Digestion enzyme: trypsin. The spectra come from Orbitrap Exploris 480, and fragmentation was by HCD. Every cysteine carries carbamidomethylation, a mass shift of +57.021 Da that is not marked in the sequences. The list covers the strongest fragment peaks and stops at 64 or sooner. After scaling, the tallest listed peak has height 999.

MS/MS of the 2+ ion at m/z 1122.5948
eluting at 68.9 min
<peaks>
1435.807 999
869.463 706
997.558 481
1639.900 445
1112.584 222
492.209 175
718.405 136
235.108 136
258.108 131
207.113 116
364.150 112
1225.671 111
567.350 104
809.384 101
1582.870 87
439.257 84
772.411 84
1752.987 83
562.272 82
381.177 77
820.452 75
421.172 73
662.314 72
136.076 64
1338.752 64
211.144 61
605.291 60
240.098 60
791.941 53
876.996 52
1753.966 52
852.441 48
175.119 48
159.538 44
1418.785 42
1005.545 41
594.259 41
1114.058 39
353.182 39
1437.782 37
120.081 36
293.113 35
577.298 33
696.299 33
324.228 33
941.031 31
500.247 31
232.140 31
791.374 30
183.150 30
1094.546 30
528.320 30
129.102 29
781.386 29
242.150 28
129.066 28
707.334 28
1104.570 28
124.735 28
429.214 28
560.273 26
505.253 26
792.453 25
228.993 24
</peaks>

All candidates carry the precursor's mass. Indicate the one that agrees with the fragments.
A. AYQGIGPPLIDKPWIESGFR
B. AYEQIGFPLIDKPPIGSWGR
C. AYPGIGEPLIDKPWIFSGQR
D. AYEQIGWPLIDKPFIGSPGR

Option B, AYEQIGFPLIDKPPIGSWGR. How many b and y ions does each candidate match? 3 for A, 26 for B, 3 for C and 15 for D.

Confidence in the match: very high, 99%
Marked peaks:
120.081	imm(F)
136.076	imm(Y)
175.119	y1+
183.150	internal PL-CO
207.113	a2+
211.144	internal PL
232.140	y2+
235.108	b2+
240.098	internal EQ-H2O
242.150	internal QI
258.108	internal EQ
293.113	internal YE
324.228	internal PLI
364.150	b3+
421.172	internal YEQ
439.257	internal PLID
492.209	b4+
505.253	y4+
562.272	y5+
567.350	internal PLIDK
577.298	a5+
605.291	b5+
662.314	b6+
718.405	y13++
772.411	y7+
781.386	a7+
791.374	b7-H2O+
791.941	y14++
809.384	b7+
820.452	y15++
852.441	y8-NH3+
869.463	y8+
876.996	y16++
941.031	y17++
997.558	y9+
1005.545	y18++
1112.584	y10+
1225.671	y11+
1338.752	y12+
1418.785	y13-NH3+
1435.807	y13+
1582.870	y14+
1639.900	y15+
1752.987	y16+